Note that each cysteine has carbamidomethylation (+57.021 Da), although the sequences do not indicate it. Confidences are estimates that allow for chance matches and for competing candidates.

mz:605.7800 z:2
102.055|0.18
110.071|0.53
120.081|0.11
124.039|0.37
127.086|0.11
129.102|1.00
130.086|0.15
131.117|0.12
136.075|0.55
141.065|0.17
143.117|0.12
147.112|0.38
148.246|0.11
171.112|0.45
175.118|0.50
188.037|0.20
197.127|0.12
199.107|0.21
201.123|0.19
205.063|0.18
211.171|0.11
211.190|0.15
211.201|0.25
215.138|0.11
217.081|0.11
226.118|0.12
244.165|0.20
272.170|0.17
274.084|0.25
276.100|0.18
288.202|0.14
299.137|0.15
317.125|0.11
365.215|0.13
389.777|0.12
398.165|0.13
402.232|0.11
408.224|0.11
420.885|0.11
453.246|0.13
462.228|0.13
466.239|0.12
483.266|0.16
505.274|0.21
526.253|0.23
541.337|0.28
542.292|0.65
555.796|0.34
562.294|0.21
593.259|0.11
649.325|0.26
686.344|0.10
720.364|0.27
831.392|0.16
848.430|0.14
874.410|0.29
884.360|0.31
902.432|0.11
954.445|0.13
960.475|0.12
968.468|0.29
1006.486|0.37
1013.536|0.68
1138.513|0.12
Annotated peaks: imm(F) 120.081, y1-H2O 129.102, y1-NH3 130.086, b2-CH4SO 141.065, y1 147.112, b2 205.063, b3-H2O 274.084, y3 408.224, y4 505.274, y5 562.294, y6 649.325, y7 720.364, y8-NH3 831.392, y8 848.430, y9-NH3 902.432, y10 1006.486
Peptide: GM[Oxidation]SAQASGPNFK
Assignment confidence: 99%
Mods: oxidation on M2; Molecular formula: C50H79N15O18S; Theoretical neutral mass: 1209.5448 Da; Share of listed intensity explained: 28%; Backbone bonds with an ion: 8 of 11; From protein: Alanine--tRNA ligase (LOC116300691, A0A6P8IFK1); Residues: 966-977; Residues the ladder does not order: G1-M2, S3-A4, N10-F11

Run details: The sample was taken from Actinia fragacea. Conditions of this sample: material: nematocysts; extract: SDT buffer protein extract, trypsin digest. Digestion protease: trypsin. MS used: Q Exactive HF.